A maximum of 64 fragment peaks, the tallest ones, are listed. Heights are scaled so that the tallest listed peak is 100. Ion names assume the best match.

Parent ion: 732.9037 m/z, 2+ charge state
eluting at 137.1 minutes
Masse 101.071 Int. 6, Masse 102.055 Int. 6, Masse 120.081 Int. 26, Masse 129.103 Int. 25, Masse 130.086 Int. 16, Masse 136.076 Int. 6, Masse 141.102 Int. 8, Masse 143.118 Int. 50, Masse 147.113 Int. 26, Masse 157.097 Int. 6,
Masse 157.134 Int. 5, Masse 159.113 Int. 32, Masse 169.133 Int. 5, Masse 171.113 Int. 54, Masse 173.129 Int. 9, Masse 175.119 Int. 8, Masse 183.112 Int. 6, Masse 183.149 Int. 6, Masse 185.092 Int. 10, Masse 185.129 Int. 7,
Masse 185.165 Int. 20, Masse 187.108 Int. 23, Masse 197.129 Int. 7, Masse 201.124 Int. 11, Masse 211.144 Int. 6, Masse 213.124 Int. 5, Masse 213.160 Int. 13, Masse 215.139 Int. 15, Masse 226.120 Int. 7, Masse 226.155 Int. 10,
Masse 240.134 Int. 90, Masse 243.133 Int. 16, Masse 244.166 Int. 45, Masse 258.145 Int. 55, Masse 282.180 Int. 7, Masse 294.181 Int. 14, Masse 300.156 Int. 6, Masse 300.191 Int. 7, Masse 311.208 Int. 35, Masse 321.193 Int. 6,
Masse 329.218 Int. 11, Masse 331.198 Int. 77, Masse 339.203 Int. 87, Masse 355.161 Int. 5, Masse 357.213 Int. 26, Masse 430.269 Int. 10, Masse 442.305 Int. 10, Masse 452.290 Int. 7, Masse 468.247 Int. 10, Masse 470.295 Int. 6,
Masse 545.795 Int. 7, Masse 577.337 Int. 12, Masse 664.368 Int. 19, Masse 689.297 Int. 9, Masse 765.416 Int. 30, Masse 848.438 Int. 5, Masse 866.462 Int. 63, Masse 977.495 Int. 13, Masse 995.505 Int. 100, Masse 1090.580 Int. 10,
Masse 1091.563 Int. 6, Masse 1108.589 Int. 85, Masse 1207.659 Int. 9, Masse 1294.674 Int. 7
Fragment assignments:
147.113	y1
244.166	y2
331.198	y3
430.269	y4
577.337	y5
664.368	y6
765.416	y7
866.462	y8
995.505	y9
1108.589	y10
1207.659	y11
171.113	b2
258.145	b3
357.213	b4
470.295	b5
129.103	y1-18
130.086	y1-17
226.155	y2-18
977.495	y9-18
1090.580	y10-18
1091.563	y10-17
545.795	y10-18^2
240.134	b3-18
339.203	b4-18
452.290	b5-18
143.118	a2
329.218	a4
442.305	a5
157.097	internal SP-28
159.113	internal SV-28
173.129	internal LS-28
183.112	internal LS-18
185.092	internal SP
185.165	internal VI-28
187.108	internal SV
201.124	internal LS
213.160	internal VI
215.139	internal IE-28
243.133	internal IE
282.180	internal LSV-18
300.191	internal LSV
102.055	immonium E
120.081	immonium F
Interpretation: GLSVIETTSFVSPK 99%
Modifications: none; Elemental formula: C66H109N15O22; Precursor mass error: +3.9 ppm; Share of listed intensity explained: 87%; Backbone bonds with an ion: 12 of 13; Species: Homo sapiens; Observed mass: 1463.793 Da

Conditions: The biological material was derived from Homo sapiens. Recorded for this sample: method: Q Exactive, LC-MS/MS. Acquired with HCD fragmentation.